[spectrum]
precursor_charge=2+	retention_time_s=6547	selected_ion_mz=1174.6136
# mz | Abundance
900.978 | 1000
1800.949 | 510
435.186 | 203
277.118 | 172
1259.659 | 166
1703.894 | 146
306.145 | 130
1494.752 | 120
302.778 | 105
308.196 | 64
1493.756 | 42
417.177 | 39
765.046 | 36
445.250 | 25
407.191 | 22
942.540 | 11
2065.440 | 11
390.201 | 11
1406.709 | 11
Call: SAFELPPISFTTDELAALGAAAR
Confidence: highly likely
Chemical formula: C106H166N26O34
Intensity explained: 90%
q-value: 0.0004
Identified fragments:
| m/z | ion |
|---|---|
| 277.12 | int. FE |
| 306.15 | b3 |
| 308.20 | int. LPP |
| 390.20 | int. FEL |
| 407.19 | a4 |
| 417.18 | b4-18 |
| 435.19 | b4 |
| 445.25 | y5 |
| 900.98 | y18^2 |
| 942.54 | y10 |
| 1259.66 | y13 |
| 1493.76 | y15 |
| 1703.89 | y17 |
| 1800.95 | y18 |

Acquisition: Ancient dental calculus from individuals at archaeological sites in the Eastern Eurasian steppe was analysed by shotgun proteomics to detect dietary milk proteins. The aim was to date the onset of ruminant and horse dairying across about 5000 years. Conditions of this sample: organism: Homo sapiens (ancient); material: dental calculus; extract: demineralized, SP3 protein extraction. The proteins had been digested by trypsin. Spectra from Q Exactive.